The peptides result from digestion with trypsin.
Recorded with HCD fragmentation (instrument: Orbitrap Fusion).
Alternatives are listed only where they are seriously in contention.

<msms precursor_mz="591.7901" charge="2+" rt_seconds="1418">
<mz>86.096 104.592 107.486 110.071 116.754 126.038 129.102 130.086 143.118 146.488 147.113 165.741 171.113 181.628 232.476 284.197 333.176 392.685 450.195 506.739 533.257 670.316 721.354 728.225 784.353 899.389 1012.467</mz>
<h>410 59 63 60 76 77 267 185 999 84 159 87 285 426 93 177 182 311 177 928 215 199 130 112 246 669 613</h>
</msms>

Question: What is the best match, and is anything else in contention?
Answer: GILDNHAEGEK (prob. 0.99)

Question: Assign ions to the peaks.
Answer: y(1) at 147.113; y(3) at 333.176; y(5) at 533.257; y(6) at 670.316; y(7) at 784.353; y(7) 2+ at 392.685; y(8) at 899.389; y(8) 2+ at 450.195; y(9) at 1012.467; y(9) 2+ at 506.739; b(2) at 171.113; b(3) at 284.197; b(7) at 721.354; y(1)-H2O at 129.102; y(1)-NH3 at 130.086; a(2) at 143.118; Imm-L/I at 86.096; Imm-H at 110.071

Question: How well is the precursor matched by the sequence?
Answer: Calculation gives m/z 591.7911, hence an error of -1.7 ppm.

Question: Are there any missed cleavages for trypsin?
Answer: The peptide contains none.